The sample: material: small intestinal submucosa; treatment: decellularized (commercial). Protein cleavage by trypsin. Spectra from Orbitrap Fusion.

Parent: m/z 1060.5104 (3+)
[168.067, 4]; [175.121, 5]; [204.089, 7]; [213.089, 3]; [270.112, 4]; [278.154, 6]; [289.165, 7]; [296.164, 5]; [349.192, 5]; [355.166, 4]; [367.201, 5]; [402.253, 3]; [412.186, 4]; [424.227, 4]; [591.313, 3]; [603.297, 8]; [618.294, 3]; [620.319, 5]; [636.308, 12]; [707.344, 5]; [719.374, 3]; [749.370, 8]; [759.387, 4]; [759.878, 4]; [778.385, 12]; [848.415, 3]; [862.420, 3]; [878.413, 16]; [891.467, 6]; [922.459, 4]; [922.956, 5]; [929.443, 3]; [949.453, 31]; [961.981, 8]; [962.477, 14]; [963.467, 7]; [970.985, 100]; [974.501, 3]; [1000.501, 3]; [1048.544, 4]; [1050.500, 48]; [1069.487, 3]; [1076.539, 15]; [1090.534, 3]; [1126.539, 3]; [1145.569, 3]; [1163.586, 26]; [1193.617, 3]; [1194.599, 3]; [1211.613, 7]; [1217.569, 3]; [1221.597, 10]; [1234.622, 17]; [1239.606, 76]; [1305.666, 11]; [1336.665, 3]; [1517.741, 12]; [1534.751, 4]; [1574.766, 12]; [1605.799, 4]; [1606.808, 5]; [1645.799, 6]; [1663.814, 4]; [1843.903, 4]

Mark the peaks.
y1 175.121
y3 289.165
y4 402.253
y5 620.319
y6 749.370
y7 878.413
y8 949.453
y9 1050.500
y10 1163.586
y11 1234.622
y12 1305.666
y14 1517.741
y15 1574.766
y16 1645.799
y18 1843.903
y18^2+ 922.459
y19^2+ 970.985
b5 591.313
b5^2+ 296.164
b6 719.374
b7 848.415
b8 963.467
b9 1076.539
b10 1239.606
b11 1336.665
b13 1534.751
b14 1605.799
y5-17 603.297
y10-18 1145.569
y19-18^2+ 961.981
y19-17^2+ 962.477
b10-18 1221.597
b17-17^2+ 929.443
a9 1048.544
a10 1211.613
internal-PD 213.089
internal-GPD 270.112
internal-PDAA 355.166
internal-PPTA 367.201
internal-PPTAG 424.227
y18^2+ isotope 922.956
b14 isotope 1606.808

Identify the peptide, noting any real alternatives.
KSDLFQEDLYPPTAGPDAALTAEEW(+31.99)LGGR (90%)

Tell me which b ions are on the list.
b5, b6, b7, b8, b9, b10, b11, b13 and b14.

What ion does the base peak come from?
At m/z 970.985 the ion is y19^2+, which denotes the last 19 residues (PPTAGPDAALTAEEWLGGR), charge 2+.

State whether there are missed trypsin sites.
After K1; 1 in total.